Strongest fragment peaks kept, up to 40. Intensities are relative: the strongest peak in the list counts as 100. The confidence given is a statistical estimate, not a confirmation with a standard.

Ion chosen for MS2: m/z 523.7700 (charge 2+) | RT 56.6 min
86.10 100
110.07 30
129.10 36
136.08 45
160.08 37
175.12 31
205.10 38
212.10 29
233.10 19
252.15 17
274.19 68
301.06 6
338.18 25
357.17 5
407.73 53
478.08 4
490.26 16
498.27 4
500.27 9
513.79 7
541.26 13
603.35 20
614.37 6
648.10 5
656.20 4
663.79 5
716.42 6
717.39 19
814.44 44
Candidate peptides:
- MTPNITDVR	0.99
PTMs: none
Calculated monoisotopic mass: 1045.5226 Da
Precursor mass error: +2.7 ppm
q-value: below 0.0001
Organism: Caenorhabditis elegans
Precursor neutral mass: 1045.525 Da
Order not shown by the fragments: M1-T2, T6-D7
Annotated peaks:
- 175.12: y1 +R
- 274.19: y2 +V
- 490.26: y4 +TD
- 603.35: y5 +I
- 717.39: y6 +N
- 814.44: y7 +P
- 407.73: y7(2+)
- 233.10: b2 +MT
- 205.10: a2
- 212.10: int PN
- 86.10: imm(L/I)

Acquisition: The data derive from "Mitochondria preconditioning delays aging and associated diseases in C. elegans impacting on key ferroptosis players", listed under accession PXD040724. Source species: Caenorhabditis elegans. Conditions of this sample: material: whole worms; extract: tryptic digest of worm lysate. Digestion of the proteins employed trypsin. Measured on Q Exactive.